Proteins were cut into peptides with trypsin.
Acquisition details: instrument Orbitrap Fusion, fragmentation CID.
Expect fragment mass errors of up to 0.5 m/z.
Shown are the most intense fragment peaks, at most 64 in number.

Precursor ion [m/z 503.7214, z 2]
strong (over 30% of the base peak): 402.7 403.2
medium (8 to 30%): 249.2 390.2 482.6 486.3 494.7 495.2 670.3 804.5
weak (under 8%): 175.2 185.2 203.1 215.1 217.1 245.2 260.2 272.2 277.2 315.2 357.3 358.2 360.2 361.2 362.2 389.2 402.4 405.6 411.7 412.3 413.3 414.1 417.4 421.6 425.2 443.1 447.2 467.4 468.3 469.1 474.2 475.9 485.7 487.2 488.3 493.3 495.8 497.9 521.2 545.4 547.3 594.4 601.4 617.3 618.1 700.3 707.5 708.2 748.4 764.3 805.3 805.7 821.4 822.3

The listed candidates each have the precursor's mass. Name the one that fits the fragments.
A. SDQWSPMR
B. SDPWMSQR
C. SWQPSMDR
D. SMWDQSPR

The answer is B. In terms of matched b and y ions, the counts are 6 for A, 9 for B, 3 for C and 4 for D.

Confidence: 0.99
Fragment annotation:
| m/z | ion |
|---|---|
| 185.2 | b2-18 |
| 203.1 | b2 |
| 272.2 | a3 |
| 390.2 | y3 |
| 402.7 | y6^2+ |
| 486.3 | b4 |
| 487.2 | b4 iso1 |
| 494.7 | p-18^2+ |
| 521.2 | y4 |
| 617.3 | b5 |
| 707.5 | y5 |
| 804.5 | y6 |